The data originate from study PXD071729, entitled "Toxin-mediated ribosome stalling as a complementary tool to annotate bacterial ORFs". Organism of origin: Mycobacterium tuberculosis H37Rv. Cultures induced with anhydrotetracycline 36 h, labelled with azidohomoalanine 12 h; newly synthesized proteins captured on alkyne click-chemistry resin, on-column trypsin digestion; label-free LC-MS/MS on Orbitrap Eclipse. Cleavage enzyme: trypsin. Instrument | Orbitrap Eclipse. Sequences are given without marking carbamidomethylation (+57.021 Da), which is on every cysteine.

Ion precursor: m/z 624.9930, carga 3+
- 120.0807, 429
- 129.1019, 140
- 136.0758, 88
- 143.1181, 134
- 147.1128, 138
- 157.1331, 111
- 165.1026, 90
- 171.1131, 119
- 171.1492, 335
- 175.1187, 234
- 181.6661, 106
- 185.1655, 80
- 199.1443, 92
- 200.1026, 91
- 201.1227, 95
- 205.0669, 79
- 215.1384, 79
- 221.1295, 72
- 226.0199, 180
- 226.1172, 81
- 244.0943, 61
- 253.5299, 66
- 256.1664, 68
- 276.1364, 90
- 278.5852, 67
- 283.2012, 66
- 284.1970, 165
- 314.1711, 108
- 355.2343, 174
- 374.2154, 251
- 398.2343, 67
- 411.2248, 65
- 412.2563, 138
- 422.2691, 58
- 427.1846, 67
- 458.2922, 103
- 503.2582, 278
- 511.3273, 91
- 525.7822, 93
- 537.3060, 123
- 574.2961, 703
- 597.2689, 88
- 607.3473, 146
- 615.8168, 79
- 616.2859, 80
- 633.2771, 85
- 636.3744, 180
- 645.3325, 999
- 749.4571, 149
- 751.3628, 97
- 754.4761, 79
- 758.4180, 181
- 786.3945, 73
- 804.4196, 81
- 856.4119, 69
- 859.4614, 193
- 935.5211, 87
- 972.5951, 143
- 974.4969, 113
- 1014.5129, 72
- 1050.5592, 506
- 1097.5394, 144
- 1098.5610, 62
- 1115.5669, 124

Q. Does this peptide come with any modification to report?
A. No, there is none to report.

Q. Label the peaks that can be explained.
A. 175.1187 [y1], 374.2154 [y3], 503.2582 [y4], 574.2961 [y5], 645.3325 [y6], 758.4180 [y7], 859.4614 [y8], 974.4969 [y9], 171.1131 [b2], 284.1970 [b3], 355.2343 [b4], 786.3945 [b8], 1014.5129 [b10], 1115.5669 [b11], 751.3628 [y14-NH3²⁺], 1097.5394 [b11-H2O], 143.1181 [a2], 200.1026 [int(AQ)], 215.1384 [int(TL)], 256.1664 [int(LAA)]

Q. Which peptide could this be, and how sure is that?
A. GLIAQSTDLDTLAAEAQR
Match confidence: almost certain
Looks chimeric with: VVDWLVDKFK [z=2] - 147.1128 [y1], 199.1443 [b2], 314.1711 [b3], 537.3060 [y4], 636.3744 [y5], 749.4571 [y6], 1050.5592 [y8]